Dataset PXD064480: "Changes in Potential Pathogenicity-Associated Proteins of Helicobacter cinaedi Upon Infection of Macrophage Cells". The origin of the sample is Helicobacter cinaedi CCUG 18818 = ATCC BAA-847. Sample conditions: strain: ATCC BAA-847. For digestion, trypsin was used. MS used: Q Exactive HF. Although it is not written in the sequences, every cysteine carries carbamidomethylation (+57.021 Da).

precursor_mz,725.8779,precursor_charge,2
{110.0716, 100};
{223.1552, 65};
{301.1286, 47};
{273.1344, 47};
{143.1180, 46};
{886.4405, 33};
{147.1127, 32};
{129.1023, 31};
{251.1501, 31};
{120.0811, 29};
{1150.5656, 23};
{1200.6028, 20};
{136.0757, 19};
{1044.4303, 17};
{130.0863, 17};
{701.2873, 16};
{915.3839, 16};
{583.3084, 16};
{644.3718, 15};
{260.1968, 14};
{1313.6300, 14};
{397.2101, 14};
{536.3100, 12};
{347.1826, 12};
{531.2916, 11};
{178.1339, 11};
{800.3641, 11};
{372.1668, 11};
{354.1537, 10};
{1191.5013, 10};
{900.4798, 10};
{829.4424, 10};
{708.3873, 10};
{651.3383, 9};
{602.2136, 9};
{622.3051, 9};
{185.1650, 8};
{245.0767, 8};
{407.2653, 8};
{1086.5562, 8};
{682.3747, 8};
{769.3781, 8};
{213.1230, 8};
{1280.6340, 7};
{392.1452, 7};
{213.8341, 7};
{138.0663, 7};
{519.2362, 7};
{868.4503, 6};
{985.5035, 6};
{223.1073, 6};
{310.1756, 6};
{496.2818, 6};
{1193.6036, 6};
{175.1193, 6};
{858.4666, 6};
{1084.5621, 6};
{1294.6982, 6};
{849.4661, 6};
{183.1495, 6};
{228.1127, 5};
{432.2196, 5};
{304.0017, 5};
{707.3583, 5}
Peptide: HINWAFVSVSYK
Certainty: 99%
Modifications: none; Molecular formula: C70H99N17O17; Mass error: +0.5 ppm; Cleavages seen: 10 of 11; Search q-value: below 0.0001; Precursor neutral mass: 1449.741 Da
Peak assignments: imm. H (110.0716) | imm. F (120.0811) | y_1-H2O+ (129.1023) | y_1-NH3+ (130.0863) | imm. Y (136.0757) | y_1+ (147.1127) | a_2+ (223.1552) | b_2+ (251.1501) | y_2+ (310.1756) | b_3-H2O+ (347.1826) | y_3+ (397.2101) | y_4+ (496.2818) | internal-NWAF (519.2362) | y_5+ (583.3084) | b_5+ (622.3051) | y_6+ (682.3747) | b_6+ (769.3781) | y_7+ (829.4424) | b_7+ (868.4503) | y_8+ (900.4798) | y_9+ (1086.5562) | y_10+ (1200.6028)
Probable co-eluting peptide: HYADDVVDEFIK [z=2] - y_2+ (260.1968) | b_2+ (301.1286) | b_3+ (372.1668) | y_3+ (407.2653) | y_4+ (536.3100) | y_5+ (651.3383) | b_6+ (701.2873) | y_7+ (849.4661) | b_8+ (915.3839) | b_9+ (1044.4303) | y_10+ (1150.5656) | b_10+ (1191.5013) | y_11+ (1313.6300)